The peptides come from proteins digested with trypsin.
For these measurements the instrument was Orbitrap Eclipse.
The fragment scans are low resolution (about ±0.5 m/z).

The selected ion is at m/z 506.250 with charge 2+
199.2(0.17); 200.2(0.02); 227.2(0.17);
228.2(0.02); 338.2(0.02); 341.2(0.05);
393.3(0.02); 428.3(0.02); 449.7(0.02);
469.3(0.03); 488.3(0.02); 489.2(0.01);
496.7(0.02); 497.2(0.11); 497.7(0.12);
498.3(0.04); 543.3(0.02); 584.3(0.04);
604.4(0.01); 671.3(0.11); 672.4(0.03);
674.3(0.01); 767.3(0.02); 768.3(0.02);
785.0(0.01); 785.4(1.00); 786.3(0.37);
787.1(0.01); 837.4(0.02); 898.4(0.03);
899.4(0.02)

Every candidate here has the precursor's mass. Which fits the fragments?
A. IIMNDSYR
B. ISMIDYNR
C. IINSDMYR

C; IINSDMYR.

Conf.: near certain, 99%
Matched peaks:
785.4,y6
786.3,y6 13C
199.2,a2
227.2,b2
497.2,parent-H2O++
671.3,y5
341.2,b3
584.3,y4
672.4,y5 13C
898.4,y7
469.3,y3
543.3,b5
393.3,y6++
338.2,y2
837.4,b7
428.3,b4
899.4,y7 13C